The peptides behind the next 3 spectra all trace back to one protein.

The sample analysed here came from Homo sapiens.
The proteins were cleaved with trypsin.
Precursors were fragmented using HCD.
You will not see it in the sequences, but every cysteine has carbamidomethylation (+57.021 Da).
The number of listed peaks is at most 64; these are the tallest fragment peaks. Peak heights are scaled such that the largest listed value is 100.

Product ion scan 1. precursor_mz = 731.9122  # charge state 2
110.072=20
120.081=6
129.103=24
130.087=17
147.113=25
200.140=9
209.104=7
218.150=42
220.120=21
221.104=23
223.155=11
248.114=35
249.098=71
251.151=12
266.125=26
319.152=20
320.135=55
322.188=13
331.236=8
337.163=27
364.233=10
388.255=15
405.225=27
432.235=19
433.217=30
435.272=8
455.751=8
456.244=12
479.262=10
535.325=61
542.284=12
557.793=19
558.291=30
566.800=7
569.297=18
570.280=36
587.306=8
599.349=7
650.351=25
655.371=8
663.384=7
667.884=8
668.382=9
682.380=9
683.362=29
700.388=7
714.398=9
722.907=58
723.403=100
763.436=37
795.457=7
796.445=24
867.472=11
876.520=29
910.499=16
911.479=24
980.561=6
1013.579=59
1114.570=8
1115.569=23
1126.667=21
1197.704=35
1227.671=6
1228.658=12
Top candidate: QHAIHIIDFGLAK, 0.99
Peaks accounted for:
| m/z | ion |
|---|---|
| 110.072 | imm H |
| 120.081 | imm F |
| 129.103 | y1-H2O |
| 130.087 | y1-NH3 |
| 147.113 | y1 |
| 200.140 | y2-H2O |
| 209.104 | internal HA |
| 218.150 | y2 |
| 223.155 | internal IH-CO |
| 248.114 | b2-H2O |
| 249.098 | b2-NH3 |
| 251.151 | internal IH |
| 266.125 | b2 |
| 319.152 | b3-H2O |
| 320.135 | b3-NH3 |
| 322.188 | internal HAI |
| 331.236 | y3 |
| 337.163 | b3 |
| 364.233 | internal IHI |
| 388.255 | y4 |
| 432.235 | b4-H2O |
| 433.217 | b4-NH3 |
| 435.272 | internal AIHI |
| 455.751 | b8-H2O^2 |
| 456.244 | b8-NH3^2 |
| 479.262 | internal HIID |
| 535.325 | y5 |
| 557.793 | b10-H2O^2 |
| 558.291 | b10-NH3^2 |
| 566.800 | b10^2 |
| 569.297 | b5-H2O |
| 570.280 | b5-NH3 |
| 587.306 | b5 |
| 599.349 | y11^2 |
| 650.351 | y6 |
| 667.884 | y12^2 |
| 668.382 | y12^2 iso1 |
| 682.380 | b6-H2O |
| 683.362 | b6-NH3 |
| 700.388 | b6 |
| 722.907 | p-H2O^2 |
| 723.403 | p-NH3^2 |
| 763.436 | y7 |
| 795.457 | b7-H2O |
| 796.445 | b7-NH3 |
| 876.520 | y8 |
| 910.499 | b8-H2O |
| 911.479 | b8-NH3 |
| 1013.579 | y9 |
| 1115.569 | b10-NH3 |
| 1126.667 | y10 |
| 1197.704 | y11 |
| 1227.671 | b11-H2O |
| 1228.658 | b11-NH3 |

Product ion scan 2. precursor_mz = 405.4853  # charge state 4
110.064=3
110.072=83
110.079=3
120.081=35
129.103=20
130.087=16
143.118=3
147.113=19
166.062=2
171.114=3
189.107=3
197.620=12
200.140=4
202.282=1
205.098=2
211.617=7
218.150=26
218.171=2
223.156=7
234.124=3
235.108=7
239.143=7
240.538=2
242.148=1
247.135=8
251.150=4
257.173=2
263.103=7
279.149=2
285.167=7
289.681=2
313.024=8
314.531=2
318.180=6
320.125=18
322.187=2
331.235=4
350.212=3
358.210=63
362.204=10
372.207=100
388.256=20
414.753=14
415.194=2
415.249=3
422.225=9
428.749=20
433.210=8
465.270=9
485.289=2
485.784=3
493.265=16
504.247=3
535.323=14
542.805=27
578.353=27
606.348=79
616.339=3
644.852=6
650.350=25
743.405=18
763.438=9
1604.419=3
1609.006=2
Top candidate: RQHAIHIIDFGLAK, 0.99
Peaks accounted for:
| m/z | ion |
|---|---|
| 110.072 | imm H |
| 120.081 | imm F |
| 129.103 | y1-H2O |
| 130.087 | y1-NH3 |
| 143.118 | internal GL-CO |
| 147.113 | y1 |
| 171.114 | internal GL |
| 200.140 | y2-H2O |
| 205.098 | internal FG |
| 211.617 | b3^2 |
| 218.150 | y2 |
| 223.156 | internal IH-CO |
| 235.108 | internal DF-CO |
| 242.148 | internal GLA |
| 247.135 | b4^2 |
| 251.150 | internal IH |
| 257.173 | a2 |
| 263.103 | internal DF |
| 285.167 | b2 |
| 318.180 | internal FGL |
| 320.125 | internal DFG |
| 322.187 | internal HAI |
| 331.235 | y3 |
| 362.204 | b9^3 |
| 372.207 | b6^2 |
| 388.256 | y4 |
| 422.225 | b3 |
| 428.749 | b7^2 |
| 433.210 | internal IDFG |
| 465.270 | a4 |
| 485.289 | b8^2 |
| 493.265 | b4 |
| 535.323 | y5 |
| 542.805 | b9^2 |
| 578.353 | a5 |
| 606.348 | b5 |
| 616.339 | b10^2 |
| 644.852 | b11^2 |
| 650.350 | y6 |
| 743.405 | b6 |
| 763.438 | y7 |

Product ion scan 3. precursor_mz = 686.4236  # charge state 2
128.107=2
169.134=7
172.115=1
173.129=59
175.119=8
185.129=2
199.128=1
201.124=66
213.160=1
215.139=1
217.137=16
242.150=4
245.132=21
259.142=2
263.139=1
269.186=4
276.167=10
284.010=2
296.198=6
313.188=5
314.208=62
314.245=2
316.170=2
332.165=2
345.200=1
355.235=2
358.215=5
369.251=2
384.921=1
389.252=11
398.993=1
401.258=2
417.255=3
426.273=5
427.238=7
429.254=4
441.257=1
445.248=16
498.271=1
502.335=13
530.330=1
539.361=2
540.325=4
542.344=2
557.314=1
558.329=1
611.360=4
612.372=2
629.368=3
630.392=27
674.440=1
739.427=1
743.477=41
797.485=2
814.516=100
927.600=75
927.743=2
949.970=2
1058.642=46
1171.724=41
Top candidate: TVLMIAIQLITR, 0.99
Peaks accounted for:
| m/z | ion |
|---|---|
| 173.129 | a2 |
| 175.119 | y1 |
| 185.129 | internal IA |
| 201.124 | b2 |
| 213.160 | internal VL |
| 215.139 | internal IT |
| 217.137 | internal LM-CO |
| 242.150 | internal IQ |
| 245.132 | internal LM |
| 259.142 | y2-NH3 |
| 276.167 | y2 |
| 296.198 | b3-H2O |
| 313.188 | internal AIQ |
| 314.208 | b3 |
| 316.170 | internal MIA |
| 355.235 | internal IQL |
| 358.215 | internal LMI |
| 389.252 | y3 |
| 417.255 | a4 |
| 426.273 | internal IAIQ |
| 427.238 | b4-H2O |
| 429.254 | internal LMIA |
| 445.248 | b4 |
| 502.335 | y4 |
| 540.325 | b5-H2O |
| 558.329 | b5 |
| 611.360 | b6-H2O |
| 629.368 | b6 |
| 630.392 | y5 |
| 743.477 | y6 |
| 797.485 | y7-NH3 |
| 814.516 | y7 |
| 927.600 | y8 |
| 1058.642 | y9 |
| 1171.724 | y10 |

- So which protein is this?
  Casein kinase I isoform gamma-2 (CSNK1G2, P78368).

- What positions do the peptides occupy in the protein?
  TVLMIAIQLITR (141-152), RQHAIHIIDFGLAK (180-193), QHAIHIIDFGLAK (181-193).

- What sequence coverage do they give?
  Out of 415 residues, 26; that is 6%.